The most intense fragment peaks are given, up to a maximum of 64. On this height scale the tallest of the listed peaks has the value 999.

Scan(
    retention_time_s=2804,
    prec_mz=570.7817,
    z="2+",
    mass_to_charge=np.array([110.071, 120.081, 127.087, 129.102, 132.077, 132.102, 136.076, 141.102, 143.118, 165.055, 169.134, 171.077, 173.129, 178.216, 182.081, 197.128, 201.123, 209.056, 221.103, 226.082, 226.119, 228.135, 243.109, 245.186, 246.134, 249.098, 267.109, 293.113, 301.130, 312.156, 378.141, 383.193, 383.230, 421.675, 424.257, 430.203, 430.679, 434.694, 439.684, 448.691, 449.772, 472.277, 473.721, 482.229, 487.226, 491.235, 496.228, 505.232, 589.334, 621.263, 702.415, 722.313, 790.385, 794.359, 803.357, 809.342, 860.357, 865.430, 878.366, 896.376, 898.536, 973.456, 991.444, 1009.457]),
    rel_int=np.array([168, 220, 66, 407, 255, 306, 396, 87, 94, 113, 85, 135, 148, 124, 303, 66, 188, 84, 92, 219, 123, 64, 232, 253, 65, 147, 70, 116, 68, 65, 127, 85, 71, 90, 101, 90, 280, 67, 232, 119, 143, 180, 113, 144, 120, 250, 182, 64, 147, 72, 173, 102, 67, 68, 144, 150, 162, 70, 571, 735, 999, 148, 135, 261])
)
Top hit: (pyro)-QHEKDTSSLL (0.99)
Calculated mass: 1139.5459 Da
Precursor error: +2.6 ppm
Explained intensity: 33%
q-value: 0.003
Protein match: RUN and FYVE domain-containing protein 1 (RUFY1, Q96T51)
Neutral mass: 1139.549 Da
Residues the ladder does not order: Q1-H2, K4-D5
Matched peaks:
132.102: y1 +L
245.186: y2 +L
249.098: b2 +(pyro)-QH
378.141: b3 +E
621.263: b5 +KD
722.313: b6 +T
809.342: b7 +S
896.376: b8 +S
448.691: b8²⁺
1009.457: b9 +L
505.232: b9²⁺
878.366: b8-H2O
439.684: b8-H2O²⁺
991.444: b9-H2O
496.228: b9-H2O²⁺
221.103: a2
110.071: imm H

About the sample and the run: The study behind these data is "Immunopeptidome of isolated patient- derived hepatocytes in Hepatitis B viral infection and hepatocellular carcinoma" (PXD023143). The biological material was derived from Homo sapiens. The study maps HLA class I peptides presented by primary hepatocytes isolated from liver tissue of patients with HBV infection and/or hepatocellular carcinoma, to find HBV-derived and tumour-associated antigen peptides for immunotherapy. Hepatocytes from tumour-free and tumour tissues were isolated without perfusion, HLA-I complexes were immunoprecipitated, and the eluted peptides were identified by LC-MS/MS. No protease step here; the peptides were measured undigested. MS instrument: Orbitrap Fusion Lumos | fragmentation: HCD.